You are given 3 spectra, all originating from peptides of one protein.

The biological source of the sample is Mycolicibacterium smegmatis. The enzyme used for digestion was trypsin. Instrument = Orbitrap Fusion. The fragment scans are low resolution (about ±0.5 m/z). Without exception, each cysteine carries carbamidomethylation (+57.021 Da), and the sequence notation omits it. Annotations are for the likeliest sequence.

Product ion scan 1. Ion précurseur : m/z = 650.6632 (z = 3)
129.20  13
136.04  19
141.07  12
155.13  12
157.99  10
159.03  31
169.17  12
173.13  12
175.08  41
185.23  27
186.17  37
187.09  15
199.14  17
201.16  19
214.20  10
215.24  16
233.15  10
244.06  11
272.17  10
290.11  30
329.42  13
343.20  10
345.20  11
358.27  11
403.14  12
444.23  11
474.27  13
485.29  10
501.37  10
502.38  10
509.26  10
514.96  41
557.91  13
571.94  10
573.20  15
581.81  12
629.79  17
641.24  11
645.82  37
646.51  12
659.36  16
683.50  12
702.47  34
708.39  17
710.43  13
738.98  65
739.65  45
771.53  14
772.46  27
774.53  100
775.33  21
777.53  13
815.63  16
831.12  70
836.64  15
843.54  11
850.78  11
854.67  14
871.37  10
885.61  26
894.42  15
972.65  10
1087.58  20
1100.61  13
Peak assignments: {"y1": 175.08, "y3": 345.20, "y3²⁺": 173.13, "y4": 444.23, "y5": 573.20, "y9²⁺": 514.96, "y11²⁺": 645.82, "y12²⁺": 710.43, "y13²⁺": 738.98, "y14²⁺": 774.53, "y15²⁺": 831.12, "b3": 290.11, "b4": 403.14, "b5": 474.27, "b3-H2O": 272.17}
What it could be:
- AAM(ox)LAGEFDALRDEVLGR (99%)

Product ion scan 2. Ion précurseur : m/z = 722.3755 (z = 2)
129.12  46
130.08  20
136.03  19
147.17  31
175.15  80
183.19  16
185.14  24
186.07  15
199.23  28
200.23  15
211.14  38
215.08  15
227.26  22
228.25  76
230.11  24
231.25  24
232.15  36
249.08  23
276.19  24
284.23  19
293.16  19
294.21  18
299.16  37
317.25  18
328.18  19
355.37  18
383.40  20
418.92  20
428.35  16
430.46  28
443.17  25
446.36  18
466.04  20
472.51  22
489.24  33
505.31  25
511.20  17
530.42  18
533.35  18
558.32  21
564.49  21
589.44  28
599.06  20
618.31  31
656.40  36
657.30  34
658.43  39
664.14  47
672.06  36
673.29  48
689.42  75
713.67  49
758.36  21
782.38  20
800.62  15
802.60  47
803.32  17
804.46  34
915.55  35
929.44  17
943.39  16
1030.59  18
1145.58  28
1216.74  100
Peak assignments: {"y1": 175.15, "y4": 489.24, "y5": 618.31, "y6": 689.42, "y7": 802.60, "y8": 915.55, "y9": 1030.59, "y10": 1145.58, "y11": 1216.74, "y12²⁺": 673.29, "b2": 228.25, "b3": 299.16, "y10-H2O²⁺": 564.49, "b2-NH3": 211.14, "b5-H2O": 511.20, "prec-H2O²⁺": 713.67}
What it could be:
- VQADDIIAEGKER (99%)

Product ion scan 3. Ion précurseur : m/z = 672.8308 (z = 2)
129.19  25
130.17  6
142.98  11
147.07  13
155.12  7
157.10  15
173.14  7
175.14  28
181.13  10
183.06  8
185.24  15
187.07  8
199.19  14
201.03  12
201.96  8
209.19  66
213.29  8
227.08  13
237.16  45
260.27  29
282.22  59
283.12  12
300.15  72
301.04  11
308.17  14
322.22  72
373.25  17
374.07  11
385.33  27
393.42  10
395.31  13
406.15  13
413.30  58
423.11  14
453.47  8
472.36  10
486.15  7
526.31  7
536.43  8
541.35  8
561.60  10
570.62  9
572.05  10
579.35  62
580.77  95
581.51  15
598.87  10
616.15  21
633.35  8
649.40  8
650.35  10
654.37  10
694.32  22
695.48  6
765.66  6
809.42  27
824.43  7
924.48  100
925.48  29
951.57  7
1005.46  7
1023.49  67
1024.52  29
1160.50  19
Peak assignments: {"y1": 175.14, "y3": 423.11, "y5": 579.35, "y6": 694.32, "y7": 809.42, "y8": 924.48, "y9": 1023.49, "y10": 1160.50, "y10²⁺": 580.77, "b2": 185.24, "b5": 536.43, "y3-NH3": 406.15, "b6-H2O": 633.35, "a2 or y1-H2O": 157.10, "y2 or b3": 322.22, "y6 isotope": 695.48, "y8 isotope": 925.48, "y9 isotope": 1024.52}
What it could be:
- LAHVDDDGVTFR (99%)

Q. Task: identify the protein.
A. Queuine tRNA-ribosyltransferase (tgt, A0R5U3).

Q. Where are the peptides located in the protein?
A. VQADDIIAEGKER (118-130), LAHVDDDGVTFR (131-142), AAMLAGEFDALRDEVLGR (390-407).

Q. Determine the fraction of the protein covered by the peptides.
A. The protein has 414 residues and they cover 43 of them (10%).